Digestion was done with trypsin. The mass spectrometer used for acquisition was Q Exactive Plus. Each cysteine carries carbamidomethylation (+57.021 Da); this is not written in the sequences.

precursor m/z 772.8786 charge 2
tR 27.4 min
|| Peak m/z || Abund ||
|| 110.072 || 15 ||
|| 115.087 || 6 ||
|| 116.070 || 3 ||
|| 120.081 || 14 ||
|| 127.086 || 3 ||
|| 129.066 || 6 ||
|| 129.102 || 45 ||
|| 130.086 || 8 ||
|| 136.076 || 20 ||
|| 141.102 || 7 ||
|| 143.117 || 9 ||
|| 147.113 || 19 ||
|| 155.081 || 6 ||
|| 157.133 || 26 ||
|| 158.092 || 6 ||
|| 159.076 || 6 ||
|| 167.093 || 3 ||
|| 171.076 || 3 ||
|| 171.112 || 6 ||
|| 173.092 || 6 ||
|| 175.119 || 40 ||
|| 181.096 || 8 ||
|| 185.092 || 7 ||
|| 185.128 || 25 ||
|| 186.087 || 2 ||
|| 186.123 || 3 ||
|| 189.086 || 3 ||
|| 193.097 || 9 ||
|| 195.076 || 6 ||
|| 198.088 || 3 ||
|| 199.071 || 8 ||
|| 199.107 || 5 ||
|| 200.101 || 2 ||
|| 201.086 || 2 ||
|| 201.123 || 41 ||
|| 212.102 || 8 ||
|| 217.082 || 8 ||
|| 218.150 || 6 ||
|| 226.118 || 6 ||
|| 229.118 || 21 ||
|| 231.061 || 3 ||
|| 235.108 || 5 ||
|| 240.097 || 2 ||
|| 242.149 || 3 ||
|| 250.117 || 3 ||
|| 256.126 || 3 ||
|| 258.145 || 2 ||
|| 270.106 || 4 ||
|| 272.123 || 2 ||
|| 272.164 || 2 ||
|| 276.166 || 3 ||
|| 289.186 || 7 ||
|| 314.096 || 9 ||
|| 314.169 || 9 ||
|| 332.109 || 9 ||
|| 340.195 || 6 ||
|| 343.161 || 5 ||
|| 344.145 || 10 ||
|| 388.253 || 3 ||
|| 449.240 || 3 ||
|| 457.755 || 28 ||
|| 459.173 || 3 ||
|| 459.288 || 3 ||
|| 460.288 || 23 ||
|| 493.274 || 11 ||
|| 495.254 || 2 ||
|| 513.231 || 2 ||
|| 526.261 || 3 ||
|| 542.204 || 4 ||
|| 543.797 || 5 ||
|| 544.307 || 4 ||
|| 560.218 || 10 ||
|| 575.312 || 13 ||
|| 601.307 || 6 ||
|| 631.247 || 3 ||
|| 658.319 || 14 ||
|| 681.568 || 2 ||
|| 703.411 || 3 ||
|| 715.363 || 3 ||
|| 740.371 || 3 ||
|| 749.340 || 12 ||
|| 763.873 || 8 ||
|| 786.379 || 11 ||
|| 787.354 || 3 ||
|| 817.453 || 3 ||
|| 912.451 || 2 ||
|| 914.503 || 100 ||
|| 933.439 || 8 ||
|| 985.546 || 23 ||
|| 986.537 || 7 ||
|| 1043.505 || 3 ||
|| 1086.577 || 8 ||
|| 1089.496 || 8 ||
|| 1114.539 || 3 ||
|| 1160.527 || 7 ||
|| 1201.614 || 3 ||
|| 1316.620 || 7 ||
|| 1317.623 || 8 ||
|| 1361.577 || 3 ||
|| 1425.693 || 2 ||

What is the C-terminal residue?
R, that is, arginine.

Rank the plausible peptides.
* DLDDTAPNKDALTR (confidence 99%)

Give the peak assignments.
| m/z | ion |
|---|---|
| 175.12 | y1 |
| 276.17 | y2 |
| 460.29 | y4 |
| 575.31 | y5 |
| 703.41 | y6 |
| 817.45 | y7 |
| 914.50 | y8 |
| 457.76 | y8(2+) |
| 985.55 | y9 |
| 493.27 | y9(2+) |
| 1086.58 | y10 |
| 543.80 | y10(2+) |
| 1201.61 | y11 |
| 601.31 | y11(2+) |
| 715.36 | y13(2+) |
| 229.12 | b2 |
| 344.15 | b3 |
| 459.17 | b4 |
| 560.22 | b5 |
| 158.09 | y1-17 |
| 449.24 | y8-17(2+) |
| 542.20 | b5-18 |
| 201.12 | a2 |
| 763.87 | p-18(2+) |
| 155.08 | internal TA-18 |
| 157.13 | internal AL-28 |
| 173.09 | internal TA |
| 185.13 | internal AL |
| 189.09 | internal DT-28 |
| 199.07 | internal DT-18 |
| 212.10 | internal PN |
| 217.08 | internal DT |
| 231.06 | internal DD |
| 314.10 | internal DDT-18 |
| 332.11 | internal DDT |
| 340.20 | internal PNK |
| 526.26 | internal PNKDA |

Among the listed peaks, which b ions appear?
b2, b3, b4 and b5.

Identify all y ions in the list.
y1, y2, y4, y5, y6, y7, y8, y9, y10, y11 and y13.

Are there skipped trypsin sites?
missed=1; after K9.

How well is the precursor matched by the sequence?
The theoretical value, m/z 772.8812, yields a relative error of -3.3 ppm.